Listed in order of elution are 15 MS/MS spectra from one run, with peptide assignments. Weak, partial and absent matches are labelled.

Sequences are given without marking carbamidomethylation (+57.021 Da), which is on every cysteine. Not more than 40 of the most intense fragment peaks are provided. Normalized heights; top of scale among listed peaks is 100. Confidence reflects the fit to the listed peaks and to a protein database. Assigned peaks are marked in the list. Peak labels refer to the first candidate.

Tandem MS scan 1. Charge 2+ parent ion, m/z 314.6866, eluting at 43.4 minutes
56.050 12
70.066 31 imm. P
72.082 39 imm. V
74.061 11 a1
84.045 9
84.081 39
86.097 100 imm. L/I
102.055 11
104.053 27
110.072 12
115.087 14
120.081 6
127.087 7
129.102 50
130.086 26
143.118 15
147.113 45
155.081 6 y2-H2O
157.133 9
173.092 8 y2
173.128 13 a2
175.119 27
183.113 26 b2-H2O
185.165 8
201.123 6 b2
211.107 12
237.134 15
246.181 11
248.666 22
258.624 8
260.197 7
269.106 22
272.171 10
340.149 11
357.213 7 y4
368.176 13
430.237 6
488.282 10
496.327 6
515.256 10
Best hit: TVAIAGP [0.30]
Measured neutral mass: 627.359 Da

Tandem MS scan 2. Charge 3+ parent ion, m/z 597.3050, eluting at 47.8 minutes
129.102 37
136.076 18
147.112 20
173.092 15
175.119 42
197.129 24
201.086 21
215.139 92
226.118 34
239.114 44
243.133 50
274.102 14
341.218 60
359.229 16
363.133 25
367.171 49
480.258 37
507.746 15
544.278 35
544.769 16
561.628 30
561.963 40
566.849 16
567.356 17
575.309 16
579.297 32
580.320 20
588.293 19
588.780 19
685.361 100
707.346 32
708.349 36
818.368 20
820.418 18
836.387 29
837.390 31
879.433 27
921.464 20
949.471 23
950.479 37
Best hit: no peptide assigned
Measured neutral mass: 1788.893 Da

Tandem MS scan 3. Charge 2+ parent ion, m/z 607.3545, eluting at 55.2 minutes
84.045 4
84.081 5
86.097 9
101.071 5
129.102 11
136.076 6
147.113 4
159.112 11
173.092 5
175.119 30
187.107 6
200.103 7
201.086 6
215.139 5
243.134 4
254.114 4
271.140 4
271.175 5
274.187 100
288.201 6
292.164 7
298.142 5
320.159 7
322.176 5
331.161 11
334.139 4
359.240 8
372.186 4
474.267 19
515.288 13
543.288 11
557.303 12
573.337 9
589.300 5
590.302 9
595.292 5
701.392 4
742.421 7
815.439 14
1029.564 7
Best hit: no confident match
Measured neutral mass: 1212.694 Da

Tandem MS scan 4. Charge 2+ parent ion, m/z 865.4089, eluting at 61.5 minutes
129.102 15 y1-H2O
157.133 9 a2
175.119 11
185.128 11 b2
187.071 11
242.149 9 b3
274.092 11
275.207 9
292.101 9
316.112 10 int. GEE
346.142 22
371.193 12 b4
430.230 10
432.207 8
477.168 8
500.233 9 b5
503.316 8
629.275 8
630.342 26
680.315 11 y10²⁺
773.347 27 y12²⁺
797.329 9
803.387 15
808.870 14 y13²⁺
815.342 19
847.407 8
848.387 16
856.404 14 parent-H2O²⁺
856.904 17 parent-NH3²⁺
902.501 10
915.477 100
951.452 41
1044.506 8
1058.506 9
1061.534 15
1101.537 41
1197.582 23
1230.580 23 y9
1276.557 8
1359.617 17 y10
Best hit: IAGEEYEMRLFEDK [0.75]; IAGEEEYMRLFEDK [0.10]
Measured neutral mass: 1728.803 Da

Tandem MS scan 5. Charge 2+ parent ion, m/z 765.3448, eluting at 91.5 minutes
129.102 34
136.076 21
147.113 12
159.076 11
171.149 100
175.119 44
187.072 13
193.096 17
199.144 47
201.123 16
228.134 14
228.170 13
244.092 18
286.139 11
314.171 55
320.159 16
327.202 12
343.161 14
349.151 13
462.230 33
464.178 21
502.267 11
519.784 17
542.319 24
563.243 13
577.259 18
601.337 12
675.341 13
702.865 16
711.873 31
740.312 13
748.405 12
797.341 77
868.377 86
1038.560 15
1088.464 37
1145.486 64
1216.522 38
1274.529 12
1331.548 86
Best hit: no confident match
Measured neutral mass: 1528.675 Da

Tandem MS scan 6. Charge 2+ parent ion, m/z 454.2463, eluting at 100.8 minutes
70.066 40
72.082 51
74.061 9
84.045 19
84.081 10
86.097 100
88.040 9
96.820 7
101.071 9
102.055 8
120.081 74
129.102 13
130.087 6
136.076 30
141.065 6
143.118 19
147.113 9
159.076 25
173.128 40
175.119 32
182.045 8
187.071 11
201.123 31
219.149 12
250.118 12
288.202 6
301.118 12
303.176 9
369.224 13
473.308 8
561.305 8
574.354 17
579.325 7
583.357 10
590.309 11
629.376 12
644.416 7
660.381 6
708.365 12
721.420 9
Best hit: no reliable match
Measured neutral mass: 906.478 Da

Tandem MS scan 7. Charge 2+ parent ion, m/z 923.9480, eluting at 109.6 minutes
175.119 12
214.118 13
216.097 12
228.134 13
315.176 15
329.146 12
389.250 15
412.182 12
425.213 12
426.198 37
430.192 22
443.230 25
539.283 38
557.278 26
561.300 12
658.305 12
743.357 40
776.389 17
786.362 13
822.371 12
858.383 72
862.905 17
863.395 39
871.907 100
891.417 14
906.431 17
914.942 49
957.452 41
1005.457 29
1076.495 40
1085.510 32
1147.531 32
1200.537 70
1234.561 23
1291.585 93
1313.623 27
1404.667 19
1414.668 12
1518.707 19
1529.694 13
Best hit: none found
Measured neutral mass: 1845.881 Da

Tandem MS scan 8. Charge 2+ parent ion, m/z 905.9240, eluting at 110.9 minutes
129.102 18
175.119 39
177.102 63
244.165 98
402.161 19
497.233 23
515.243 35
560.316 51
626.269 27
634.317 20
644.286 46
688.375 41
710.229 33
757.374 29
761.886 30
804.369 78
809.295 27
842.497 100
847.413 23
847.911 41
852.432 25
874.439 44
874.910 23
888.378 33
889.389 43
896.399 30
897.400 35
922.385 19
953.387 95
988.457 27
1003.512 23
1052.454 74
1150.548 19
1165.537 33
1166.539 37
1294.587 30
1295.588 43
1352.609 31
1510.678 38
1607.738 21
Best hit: no reliable match
Measured neutral mass: 1809.833 Da

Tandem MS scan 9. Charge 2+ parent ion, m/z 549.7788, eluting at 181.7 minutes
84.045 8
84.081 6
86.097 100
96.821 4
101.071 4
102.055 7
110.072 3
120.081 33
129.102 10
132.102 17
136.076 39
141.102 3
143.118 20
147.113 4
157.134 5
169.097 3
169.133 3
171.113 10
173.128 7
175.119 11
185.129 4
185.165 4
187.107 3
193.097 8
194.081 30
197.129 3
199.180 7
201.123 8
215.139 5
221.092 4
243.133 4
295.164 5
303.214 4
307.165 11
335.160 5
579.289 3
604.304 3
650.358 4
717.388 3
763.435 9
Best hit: unknown
Measured neutral mass: 1097.543 Da

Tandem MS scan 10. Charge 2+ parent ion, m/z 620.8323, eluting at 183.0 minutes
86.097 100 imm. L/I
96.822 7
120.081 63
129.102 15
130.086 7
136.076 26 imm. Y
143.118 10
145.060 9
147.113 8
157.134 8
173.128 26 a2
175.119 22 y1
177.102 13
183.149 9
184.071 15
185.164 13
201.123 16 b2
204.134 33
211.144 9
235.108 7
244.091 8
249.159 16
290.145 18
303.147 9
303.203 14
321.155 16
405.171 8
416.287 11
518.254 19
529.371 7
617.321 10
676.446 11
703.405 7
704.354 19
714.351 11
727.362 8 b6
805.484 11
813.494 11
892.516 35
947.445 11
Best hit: LSYSLYLEPR [0.25]
Measured neutral mass: 1239.650 Da

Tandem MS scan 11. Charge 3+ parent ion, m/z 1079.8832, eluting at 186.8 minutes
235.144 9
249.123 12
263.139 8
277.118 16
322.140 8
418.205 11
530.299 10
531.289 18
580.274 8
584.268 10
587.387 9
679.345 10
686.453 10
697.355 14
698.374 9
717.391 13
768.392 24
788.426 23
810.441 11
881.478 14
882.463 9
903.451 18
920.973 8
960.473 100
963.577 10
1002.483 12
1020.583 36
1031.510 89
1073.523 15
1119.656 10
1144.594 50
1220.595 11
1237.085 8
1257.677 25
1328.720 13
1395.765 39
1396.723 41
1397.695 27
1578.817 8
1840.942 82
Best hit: none found
Measured neutral mass: 3236.628 Da

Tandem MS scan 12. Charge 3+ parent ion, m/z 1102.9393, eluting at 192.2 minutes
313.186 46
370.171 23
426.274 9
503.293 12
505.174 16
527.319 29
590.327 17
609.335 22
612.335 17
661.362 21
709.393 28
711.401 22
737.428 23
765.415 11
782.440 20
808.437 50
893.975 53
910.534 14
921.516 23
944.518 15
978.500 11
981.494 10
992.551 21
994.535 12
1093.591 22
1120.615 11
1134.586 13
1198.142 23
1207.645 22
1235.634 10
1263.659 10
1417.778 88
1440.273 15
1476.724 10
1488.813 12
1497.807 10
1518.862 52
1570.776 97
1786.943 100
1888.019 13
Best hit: unassigned
Measured neutral mass: 3305.796 Da

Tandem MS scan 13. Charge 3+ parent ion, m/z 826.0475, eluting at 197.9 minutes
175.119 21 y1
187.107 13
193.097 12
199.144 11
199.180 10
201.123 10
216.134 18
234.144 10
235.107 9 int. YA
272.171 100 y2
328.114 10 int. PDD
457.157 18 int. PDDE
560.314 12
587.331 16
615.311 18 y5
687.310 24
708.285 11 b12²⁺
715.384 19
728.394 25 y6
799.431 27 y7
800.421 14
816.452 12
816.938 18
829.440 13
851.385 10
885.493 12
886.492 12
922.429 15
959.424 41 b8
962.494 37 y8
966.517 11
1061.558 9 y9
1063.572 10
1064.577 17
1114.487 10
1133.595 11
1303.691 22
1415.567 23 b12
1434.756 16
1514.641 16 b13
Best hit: DGEPFHYIPDDEVYALDLDPR [0.90]
Formula: C112H158N26O38 | Mass error: -1.0 ppm | Intensity explained: 51% | Cleavages seen: 8 of 20 | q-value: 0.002 | Measured neutral mass: 2475.121 Da

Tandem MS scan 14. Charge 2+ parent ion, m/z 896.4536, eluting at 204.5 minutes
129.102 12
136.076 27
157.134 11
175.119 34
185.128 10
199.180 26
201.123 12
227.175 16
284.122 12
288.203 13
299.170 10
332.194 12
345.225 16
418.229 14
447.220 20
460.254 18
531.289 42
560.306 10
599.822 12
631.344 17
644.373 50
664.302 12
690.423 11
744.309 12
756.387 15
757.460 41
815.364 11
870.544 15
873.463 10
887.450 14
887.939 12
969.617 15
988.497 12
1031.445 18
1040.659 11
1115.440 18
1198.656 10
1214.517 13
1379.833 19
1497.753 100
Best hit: no peptide assigned
Measured neutral mass: 1790.893 Da

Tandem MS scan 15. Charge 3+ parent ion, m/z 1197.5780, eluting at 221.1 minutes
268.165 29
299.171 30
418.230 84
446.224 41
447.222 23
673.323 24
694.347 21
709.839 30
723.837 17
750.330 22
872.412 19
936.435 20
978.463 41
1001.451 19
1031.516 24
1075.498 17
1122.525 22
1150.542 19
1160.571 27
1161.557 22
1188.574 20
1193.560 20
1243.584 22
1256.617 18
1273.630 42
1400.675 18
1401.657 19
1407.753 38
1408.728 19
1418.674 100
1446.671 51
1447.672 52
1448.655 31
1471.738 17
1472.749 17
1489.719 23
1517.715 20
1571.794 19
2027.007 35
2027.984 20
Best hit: unidentified
Measured neutral mass: 3589.712 Da

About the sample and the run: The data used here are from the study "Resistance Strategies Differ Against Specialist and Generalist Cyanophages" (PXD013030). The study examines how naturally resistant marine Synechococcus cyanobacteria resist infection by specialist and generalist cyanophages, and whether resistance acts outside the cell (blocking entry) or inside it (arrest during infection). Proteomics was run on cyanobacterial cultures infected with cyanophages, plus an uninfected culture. Conditions of this sample: organism: Synechococcus; treatment: cyanophage infection. Enzyme used for proteolysis: trypsin. Fragmentation: HCD; instrument: Q Exactive.